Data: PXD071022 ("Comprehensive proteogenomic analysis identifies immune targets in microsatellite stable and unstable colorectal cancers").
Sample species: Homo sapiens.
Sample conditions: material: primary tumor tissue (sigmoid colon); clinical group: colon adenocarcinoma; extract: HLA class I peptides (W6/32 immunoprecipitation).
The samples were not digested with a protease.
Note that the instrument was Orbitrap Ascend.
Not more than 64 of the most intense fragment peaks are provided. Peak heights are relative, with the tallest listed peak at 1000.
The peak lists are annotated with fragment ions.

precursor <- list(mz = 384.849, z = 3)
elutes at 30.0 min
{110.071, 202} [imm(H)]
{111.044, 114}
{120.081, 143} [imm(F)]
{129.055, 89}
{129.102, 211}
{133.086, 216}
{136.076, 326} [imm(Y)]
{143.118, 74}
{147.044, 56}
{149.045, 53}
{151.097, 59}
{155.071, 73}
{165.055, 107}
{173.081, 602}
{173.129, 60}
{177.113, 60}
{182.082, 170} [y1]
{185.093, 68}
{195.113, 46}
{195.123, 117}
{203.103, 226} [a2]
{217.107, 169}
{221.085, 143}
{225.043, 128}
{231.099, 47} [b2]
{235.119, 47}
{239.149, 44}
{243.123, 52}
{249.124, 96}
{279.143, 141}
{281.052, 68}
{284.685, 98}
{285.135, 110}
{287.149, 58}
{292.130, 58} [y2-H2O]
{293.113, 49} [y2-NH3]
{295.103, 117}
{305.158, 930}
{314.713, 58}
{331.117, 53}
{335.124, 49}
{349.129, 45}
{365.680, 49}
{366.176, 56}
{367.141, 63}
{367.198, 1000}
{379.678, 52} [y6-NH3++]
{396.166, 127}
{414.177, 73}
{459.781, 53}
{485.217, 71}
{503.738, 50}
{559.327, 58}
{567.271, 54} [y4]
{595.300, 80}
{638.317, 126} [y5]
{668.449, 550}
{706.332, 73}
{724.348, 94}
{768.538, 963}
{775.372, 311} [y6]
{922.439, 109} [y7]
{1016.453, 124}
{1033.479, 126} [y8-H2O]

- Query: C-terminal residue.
  Tyrosine (Y).

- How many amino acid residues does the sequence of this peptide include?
  Residue count: 9.

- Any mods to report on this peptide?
  None to report.

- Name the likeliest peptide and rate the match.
  TEFHAKEQY
P(correct): 99%
Close rivals: n/a

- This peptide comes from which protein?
  Protein Lines homolog 1 (LINS1, Q8NG48), residues 108 to 116.

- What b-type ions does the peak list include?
  b2.

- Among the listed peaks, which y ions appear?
  y1, y4, y5, y6 and y7.

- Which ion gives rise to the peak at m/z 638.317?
  Assignment for m/z 638.317: y5, i.e. the last 5 residues (AKEQY), charge 1+.